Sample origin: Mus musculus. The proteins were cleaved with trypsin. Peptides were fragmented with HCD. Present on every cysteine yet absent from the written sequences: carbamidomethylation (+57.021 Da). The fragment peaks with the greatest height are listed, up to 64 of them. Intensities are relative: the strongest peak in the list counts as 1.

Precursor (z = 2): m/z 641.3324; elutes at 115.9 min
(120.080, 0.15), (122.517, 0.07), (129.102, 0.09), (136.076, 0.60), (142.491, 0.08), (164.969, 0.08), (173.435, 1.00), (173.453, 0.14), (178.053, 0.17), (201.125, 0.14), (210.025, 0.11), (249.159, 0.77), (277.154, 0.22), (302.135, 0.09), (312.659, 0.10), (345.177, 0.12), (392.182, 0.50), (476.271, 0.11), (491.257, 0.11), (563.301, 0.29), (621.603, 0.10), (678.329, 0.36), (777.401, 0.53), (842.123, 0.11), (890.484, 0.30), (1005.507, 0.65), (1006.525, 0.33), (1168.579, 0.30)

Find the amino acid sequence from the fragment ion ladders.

Precursor: m/z 641.3324; charge: 2+; neutral mass: 1280.650 Da.

y series (read from the C-terminus; start 19.018, water plus a proton):
y(n) 476.271: +457.253 = a stretch of undetermined residues
y(n) 563.301: +87.030 = S
y(n) 678.329: +115.028 = D
y(n) 777.401: +99.072 = V
y(n) 890.484: +113.083 = L/I
y(n) 1005.507: +115.023 = D
y(n) 1168.579: +163.072 = Y
From the last y ion up to MH+: 113.08 = L/I

b series read N-terminus first; origin at a proton (1.007):
b2 277.154: +276.147 = a gap (could be L/I + Y, in either order)
b3 392.182: +115.028 = D

These steps get as far as LYDLVDS(457.253 Da), leaving the gaps open. Any L could be I.

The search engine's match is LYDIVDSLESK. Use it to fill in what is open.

LESK accounts for the 457.253 gap (calc. 457.254).
Total: 1280.650 Da calculated, 1280.650 Da from the precursor.

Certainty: confident, 99%
Peak labels: 249.159 (a2); 1005.507 (y9); 136.076 (imm Y); 777.401 (y7); 392.182 (b3); 678.329 (y6); 1168.579 (y10); 890.484 (y8); 563.301 (y5); 277.154 (b2); 201.125 (int SL); 345.177 (y3-H2O); 476.271 (y4); 302.135 (int VDS); 129.102 (y1-H2O)